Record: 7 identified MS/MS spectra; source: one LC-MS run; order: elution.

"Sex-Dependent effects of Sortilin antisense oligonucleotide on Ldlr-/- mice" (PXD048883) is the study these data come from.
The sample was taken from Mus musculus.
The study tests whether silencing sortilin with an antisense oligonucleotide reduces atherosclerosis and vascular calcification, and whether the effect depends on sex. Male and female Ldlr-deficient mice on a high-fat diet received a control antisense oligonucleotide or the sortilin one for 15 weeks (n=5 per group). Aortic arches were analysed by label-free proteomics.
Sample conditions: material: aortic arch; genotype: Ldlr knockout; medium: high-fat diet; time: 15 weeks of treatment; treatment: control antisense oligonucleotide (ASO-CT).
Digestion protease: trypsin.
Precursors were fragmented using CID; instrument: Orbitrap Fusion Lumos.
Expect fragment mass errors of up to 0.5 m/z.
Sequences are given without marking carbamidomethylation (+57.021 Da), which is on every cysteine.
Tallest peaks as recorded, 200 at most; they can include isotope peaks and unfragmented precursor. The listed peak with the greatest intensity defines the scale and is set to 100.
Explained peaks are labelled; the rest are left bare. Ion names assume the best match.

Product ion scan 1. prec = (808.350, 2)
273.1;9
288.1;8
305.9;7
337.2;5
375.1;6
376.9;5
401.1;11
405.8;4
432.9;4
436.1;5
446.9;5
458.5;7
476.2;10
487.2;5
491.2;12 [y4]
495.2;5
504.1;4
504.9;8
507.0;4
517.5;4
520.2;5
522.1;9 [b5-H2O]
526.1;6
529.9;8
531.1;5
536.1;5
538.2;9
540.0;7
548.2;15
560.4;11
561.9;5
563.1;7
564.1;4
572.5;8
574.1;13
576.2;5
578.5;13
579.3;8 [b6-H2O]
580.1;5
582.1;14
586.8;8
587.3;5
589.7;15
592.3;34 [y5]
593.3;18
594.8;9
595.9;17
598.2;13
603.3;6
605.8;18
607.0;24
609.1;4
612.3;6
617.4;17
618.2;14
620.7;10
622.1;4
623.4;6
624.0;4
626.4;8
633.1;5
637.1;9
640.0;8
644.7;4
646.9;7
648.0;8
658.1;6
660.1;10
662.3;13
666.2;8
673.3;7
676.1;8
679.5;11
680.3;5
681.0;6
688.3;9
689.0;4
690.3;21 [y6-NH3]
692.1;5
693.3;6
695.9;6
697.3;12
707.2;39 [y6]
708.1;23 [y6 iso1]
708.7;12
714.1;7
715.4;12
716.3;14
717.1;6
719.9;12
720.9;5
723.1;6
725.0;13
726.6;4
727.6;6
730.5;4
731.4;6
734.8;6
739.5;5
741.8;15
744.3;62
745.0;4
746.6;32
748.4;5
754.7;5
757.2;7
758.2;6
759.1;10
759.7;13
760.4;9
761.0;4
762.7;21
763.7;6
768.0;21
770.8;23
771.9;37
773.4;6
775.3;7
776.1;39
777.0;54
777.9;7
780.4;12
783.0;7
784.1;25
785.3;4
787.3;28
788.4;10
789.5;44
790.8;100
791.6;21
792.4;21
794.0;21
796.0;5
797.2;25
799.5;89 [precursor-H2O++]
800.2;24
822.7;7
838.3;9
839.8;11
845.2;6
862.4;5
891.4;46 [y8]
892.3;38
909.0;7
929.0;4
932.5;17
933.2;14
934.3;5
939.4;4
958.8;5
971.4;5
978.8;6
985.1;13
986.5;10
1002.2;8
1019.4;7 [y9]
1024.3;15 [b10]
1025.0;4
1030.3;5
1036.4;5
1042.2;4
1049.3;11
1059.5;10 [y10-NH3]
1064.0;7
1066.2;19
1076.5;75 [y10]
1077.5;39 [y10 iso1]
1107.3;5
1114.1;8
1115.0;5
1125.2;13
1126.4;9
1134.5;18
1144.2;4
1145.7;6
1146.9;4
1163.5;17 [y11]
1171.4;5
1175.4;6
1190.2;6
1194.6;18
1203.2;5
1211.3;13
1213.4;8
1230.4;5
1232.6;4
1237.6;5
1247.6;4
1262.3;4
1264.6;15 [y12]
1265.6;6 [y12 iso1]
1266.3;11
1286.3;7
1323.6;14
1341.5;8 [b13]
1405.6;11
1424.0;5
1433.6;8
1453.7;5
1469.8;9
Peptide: FGM[Oxidation]TSGQSPDTSEQK
Probability: 99%
Explained intensity: 20% | Backbone bonds with an ion: 9 of 14 | Protein match: AHNAK nucleoprotein 2 (Ahnak2, A0A7N9VR94) | Residues whose order the peaks leave open: F1-M3, S8-P9, S12-E13, Q14-K15

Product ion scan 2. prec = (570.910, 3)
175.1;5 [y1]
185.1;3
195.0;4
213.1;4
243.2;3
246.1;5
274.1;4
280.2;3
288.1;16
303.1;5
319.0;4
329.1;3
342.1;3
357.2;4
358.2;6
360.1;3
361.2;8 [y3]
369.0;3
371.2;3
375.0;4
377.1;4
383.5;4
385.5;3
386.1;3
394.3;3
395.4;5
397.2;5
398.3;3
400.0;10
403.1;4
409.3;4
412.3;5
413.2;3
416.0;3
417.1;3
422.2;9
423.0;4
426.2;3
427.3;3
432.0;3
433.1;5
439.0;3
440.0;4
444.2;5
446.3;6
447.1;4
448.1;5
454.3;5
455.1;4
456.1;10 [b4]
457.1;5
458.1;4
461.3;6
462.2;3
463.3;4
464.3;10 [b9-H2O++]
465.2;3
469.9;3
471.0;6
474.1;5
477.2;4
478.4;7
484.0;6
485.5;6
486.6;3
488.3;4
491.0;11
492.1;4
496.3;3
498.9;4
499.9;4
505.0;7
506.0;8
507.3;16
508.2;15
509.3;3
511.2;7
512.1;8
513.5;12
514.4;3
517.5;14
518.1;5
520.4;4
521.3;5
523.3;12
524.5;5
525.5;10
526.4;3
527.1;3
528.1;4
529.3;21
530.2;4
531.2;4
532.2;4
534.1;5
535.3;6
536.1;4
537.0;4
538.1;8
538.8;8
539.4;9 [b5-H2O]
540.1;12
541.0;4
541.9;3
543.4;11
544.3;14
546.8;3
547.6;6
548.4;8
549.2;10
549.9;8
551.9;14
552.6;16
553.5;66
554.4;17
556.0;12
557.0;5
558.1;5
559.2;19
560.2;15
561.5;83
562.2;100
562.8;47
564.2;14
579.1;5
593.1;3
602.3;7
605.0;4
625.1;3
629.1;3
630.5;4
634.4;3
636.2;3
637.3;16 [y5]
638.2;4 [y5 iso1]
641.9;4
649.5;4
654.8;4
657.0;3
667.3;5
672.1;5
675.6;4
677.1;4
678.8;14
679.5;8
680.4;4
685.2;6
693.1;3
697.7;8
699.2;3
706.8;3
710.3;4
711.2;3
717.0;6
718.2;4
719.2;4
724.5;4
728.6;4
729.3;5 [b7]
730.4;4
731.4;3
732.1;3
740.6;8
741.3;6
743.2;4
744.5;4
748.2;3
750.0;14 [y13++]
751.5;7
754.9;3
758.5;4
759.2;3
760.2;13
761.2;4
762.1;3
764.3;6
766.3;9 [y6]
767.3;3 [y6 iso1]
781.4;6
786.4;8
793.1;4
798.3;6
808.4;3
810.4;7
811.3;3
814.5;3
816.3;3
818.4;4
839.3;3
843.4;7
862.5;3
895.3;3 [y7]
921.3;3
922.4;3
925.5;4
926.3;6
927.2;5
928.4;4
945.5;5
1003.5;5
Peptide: VIENTDGSEEEM[Oxidation]DAR
Probability: 90%
Explained intensity: 7% | Backbone bonds with an ion: 8 of 14 | Protein match: Myosin-11 (Myh11, O08638) | Residues whose order the peaks leave open: V1-I2, E3-N4, T5-G7, E11-M12, D13-A14

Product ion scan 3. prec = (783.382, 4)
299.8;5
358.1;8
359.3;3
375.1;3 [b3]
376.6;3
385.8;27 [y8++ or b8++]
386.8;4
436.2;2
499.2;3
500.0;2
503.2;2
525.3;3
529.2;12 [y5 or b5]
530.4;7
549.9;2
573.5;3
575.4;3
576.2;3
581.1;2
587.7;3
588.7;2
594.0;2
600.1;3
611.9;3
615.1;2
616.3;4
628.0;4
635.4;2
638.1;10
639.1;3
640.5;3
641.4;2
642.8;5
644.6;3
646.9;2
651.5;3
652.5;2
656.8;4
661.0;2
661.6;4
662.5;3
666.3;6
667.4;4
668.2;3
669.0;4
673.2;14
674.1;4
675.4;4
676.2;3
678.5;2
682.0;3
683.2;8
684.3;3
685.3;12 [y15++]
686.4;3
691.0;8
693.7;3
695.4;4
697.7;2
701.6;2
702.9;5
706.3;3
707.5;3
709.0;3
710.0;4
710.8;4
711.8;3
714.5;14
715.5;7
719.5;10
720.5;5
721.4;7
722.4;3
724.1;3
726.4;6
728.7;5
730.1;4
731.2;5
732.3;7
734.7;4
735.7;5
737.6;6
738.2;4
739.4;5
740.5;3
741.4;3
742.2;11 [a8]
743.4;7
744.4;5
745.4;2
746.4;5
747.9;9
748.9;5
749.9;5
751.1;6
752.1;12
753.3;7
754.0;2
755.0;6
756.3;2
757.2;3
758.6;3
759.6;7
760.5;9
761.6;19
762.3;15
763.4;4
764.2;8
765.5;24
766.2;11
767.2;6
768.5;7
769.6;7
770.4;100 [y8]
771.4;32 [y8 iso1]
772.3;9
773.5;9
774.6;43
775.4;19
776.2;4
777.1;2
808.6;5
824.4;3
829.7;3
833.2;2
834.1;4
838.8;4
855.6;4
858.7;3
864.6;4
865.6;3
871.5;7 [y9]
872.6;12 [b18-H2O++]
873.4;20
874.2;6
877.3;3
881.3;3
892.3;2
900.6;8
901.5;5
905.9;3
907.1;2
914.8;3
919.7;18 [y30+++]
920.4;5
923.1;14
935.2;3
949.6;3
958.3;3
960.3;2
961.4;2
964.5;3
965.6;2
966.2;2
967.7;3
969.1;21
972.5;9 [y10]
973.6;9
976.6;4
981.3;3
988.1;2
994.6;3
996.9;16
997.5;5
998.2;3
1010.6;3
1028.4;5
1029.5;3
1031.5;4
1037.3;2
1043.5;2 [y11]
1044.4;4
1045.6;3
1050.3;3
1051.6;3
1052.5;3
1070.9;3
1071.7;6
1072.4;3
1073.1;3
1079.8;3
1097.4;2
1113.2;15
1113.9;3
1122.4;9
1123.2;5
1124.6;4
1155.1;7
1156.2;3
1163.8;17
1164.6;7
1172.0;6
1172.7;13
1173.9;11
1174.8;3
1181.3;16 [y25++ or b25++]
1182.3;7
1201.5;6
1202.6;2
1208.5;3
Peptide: QVM[Oxidation]GPSGPGFHGNVVSGHPASAATTPGSPSLGR
Probability: 98%
Explained intensity: 21% | Backbone bonds with an ion: 6 of 32 | Protein match: Tensin-1 (Tns1, E9Q0S6) | Residues whose order the peaks leave open: Q1-M3, G4-H18, P19-A22, P26-R33

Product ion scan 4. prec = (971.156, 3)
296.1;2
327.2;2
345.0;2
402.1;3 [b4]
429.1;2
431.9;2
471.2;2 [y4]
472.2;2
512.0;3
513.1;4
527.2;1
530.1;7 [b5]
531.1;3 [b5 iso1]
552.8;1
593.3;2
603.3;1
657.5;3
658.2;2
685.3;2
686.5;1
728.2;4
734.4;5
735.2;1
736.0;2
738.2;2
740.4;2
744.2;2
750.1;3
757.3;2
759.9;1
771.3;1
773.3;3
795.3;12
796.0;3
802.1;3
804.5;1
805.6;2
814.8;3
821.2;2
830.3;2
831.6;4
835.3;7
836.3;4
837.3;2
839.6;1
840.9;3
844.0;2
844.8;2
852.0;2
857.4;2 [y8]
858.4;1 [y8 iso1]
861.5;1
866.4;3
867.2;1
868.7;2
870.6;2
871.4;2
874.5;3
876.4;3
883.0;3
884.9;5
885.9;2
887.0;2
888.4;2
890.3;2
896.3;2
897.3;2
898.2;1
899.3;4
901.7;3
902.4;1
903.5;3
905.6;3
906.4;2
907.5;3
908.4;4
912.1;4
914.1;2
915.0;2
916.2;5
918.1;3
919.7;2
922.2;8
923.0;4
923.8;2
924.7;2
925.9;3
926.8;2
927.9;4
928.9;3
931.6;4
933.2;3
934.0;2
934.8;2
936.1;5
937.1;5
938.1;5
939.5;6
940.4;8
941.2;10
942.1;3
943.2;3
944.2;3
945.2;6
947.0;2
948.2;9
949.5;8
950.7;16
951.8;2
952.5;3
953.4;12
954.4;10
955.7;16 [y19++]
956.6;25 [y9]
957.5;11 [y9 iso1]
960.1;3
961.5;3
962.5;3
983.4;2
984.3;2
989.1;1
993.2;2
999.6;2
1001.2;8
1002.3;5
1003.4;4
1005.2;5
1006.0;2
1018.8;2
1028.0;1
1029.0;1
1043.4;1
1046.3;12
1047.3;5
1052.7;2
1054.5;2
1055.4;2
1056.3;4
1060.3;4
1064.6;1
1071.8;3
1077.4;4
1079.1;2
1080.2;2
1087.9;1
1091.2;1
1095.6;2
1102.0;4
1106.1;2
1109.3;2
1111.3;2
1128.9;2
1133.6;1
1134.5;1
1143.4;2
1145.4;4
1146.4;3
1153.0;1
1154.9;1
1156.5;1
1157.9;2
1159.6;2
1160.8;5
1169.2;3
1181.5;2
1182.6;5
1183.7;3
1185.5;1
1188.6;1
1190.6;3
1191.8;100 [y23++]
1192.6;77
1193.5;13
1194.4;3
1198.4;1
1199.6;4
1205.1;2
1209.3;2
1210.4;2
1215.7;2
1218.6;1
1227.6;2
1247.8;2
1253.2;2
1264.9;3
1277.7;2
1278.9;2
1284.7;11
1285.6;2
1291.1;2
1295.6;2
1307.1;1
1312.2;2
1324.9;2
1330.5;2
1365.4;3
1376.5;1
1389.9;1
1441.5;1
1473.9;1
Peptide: DTQGQPQM[Oxidation]VPVSGDLGEVTVSGLEPARK
Probability: 90%
Explained intensity: 21% | Backbone bonds with an ion: 6 of 27 | Residues whose order the peaks leave open: D1-G4, P6-V9, P10-T19, S21-E24, P25-K28

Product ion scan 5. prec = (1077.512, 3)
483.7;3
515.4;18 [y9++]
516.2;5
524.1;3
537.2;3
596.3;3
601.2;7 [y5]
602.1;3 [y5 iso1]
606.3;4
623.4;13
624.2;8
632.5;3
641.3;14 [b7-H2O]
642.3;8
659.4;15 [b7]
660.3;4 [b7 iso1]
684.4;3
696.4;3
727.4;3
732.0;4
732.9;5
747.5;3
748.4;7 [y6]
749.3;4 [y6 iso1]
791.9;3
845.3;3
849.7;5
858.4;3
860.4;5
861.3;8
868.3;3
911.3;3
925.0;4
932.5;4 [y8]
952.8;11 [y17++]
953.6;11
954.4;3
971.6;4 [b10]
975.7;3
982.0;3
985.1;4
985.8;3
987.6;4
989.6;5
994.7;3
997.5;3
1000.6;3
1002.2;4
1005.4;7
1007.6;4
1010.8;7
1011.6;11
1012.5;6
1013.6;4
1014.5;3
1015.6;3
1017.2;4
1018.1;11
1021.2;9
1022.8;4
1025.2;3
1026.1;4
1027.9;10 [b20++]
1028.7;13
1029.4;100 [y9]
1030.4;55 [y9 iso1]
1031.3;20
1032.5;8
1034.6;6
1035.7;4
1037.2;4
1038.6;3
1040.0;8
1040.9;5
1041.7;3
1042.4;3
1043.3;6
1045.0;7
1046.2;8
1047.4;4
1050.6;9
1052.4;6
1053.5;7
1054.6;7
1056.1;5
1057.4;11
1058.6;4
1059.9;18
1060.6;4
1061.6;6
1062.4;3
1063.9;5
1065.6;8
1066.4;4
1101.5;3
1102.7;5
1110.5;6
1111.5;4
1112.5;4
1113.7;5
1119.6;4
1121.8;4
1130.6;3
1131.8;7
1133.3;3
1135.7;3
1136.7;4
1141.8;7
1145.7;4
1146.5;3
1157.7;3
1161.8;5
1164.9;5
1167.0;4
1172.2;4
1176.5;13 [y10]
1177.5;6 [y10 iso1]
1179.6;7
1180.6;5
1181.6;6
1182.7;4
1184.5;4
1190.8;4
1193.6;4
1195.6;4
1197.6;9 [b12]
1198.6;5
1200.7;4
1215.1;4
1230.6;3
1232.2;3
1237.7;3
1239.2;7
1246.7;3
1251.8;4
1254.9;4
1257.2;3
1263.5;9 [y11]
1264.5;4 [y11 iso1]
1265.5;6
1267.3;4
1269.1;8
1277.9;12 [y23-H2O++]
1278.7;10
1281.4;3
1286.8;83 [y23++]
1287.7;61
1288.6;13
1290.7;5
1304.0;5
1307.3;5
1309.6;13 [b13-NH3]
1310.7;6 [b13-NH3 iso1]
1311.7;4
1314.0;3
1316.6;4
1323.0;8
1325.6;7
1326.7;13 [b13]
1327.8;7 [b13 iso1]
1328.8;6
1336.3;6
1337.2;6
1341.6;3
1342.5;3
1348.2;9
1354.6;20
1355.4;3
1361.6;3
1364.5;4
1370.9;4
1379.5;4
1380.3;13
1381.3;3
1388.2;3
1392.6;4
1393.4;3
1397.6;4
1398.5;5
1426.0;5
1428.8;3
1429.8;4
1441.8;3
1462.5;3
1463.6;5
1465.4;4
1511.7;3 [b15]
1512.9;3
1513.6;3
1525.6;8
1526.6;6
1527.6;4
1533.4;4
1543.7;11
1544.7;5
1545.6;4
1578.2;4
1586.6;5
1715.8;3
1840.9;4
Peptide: STGLNSVPSQILEGQWAAQSM[Oxidation]PPSFGYSM[Oxidation]K
Probability: 90%
Explained intensity: 31% | Backbone bonds with an ion: 11 of 29 | Protein match: Integrin alpha-V (Itgav, P43406) | Residues whose order the peaks leave open: S1-V7, P8-Q10, G14-Q15, W16-Q19, P23-S24, G26-K30

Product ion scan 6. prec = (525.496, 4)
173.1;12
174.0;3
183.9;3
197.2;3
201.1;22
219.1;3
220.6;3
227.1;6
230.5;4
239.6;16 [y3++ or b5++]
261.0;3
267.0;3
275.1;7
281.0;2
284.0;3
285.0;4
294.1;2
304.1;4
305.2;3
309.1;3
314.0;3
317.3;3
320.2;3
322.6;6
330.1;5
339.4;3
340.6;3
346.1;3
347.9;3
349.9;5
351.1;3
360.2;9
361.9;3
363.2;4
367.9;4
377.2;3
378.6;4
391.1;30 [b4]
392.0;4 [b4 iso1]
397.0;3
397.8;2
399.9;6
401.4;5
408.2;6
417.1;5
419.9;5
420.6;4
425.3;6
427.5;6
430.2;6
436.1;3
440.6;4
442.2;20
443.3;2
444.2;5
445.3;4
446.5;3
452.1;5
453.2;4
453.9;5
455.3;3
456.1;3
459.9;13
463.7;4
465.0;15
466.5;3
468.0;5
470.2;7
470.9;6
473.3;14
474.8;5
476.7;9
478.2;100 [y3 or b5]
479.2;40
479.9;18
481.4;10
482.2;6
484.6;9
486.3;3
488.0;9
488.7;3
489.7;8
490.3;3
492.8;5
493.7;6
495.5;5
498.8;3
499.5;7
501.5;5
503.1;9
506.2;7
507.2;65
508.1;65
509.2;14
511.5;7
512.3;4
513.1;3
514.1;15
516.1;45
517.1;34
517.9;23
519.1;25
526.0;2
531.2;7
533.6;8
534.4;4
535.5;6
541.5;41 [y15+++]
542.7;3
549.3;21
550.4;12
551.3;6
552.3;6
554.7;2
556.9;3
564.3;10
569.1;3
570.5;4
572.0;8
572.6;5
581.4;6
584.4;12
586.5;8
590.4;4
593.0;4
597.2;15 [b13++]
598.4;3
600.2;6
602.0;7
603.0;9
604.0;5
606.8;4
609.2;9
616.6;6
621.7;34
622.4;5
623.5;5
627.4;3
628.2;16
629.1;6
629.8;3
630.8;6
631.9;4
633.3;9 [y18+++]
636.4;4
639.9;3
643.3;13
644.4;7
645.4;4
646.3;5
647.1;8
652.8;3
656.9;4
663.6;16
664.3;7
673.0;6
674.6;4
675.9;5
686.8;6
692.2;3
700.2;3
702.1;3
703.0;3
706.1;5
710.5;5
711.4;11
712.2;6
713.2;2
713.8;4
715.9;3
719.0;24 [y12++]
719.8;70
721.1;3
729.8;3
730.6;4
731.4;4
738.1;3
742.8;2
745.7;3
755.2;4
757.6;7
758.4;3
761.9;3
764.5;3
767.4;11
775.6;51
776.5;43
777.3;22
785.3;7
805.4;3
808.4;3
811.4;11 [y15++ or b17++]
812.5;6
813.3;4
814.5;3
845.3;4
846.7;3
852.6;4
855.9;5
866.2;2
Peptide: MAMGSGGAGSEQEDTVLFRR
Probability: 90%
Explained intensity: 14% | Backbone bonds with an ion: 5 of 19 | Protein match: Survival motor neuron protein (Smn1, P97801) | Residues whose order the peaks leave open: M1-A2, M3-G4, G6-A8, G9-E13, D14-R20

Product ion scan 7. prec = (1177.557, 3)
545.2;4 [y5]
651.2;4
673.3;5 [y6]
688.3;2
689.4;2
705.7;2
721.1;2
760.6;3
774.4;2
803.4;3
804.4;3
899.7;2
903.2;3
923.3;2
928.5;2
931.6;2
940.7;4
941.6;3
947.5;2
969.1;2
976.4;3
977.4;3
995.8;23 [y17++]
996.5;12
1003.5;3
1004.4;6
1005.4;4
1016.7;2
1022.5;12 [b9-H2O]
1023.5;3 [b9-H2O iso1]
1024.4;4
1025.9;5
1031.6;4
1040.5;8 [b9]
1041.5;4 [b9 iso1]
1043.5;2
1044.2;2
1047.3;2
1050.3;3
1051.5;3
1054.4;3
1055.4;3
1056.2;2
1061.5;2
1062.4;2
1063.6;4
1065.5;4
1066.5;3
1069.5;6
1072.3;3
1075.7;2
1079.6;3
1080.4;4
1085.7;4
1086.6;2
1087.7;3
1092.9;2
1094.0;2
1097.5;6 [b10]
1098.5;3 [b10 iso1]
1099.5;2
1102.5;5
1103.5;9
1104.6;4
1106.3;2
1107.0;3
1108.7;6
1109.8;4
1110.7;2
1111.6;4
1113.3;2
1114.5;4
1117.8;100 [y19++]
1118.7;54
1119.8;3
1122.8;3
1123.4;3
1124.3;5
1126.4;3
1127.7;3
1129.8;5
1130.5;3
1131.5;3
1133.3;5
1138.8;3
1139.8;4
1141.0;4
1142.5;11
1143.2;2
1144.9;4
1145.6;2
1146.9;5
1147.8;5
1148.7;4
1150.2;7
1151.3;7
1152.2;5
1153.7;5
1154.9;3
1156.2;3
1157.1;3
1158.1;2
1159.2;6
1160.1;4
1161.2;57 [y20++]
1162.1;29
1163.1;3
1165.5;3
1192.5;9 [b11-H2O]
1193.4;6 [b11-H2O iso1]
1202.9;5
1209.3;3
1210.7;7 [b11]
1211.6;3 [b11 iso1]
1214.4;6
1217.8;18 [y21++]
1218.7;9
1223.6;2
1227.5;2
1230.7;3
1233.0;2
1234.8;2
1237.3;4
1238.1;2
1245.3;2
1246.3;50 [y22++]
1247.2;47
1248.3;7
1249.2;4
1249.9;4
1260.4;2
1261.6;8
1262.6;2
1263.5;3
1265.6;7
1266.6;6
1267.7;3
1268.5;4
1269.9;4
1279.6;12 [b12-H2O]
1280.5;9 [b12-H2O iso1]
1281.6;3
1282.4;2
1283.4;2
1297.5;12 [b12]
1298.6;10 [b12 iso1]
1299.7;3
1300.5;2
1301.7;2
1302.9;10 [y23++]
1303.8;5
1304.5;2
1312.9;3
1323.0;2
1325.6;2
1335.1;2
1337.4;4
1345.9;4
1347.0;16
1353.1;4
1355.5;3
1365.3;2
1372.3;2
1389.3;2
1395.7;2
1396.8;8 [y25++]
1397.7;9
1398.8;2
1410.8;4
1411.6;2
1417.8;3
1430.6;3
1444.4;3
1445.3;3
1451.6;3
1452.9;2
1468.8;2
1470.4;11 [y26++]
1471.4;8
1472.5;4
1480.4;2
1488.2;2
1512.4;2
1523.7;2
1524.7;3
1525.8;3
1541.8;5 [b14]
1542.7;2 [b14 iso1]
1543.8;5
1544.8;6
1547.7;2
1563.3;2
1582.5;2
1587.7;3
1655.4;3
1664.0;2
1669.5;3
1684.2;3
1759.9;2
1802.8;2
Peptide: VSEEFFTSLGLSPM[Oxidation]PPEFWAESMLEKPTDGR
Probability: 85%
Other contenders: VSEEFFTSLGLSPMPPEFWAESM[Oxidation]LEKPTDGR 5%
Same sequence; the site is what is uncertain.
Explained intensity: 35% | Backbone bonds with an ion: 10 of 30 | Protein match: Angiotensin-converting enzyme (Ace, P09470) | Residues whose order the peaks leave open: V1-F5, T7-S8, P13-M14, P15-E25, P27-R31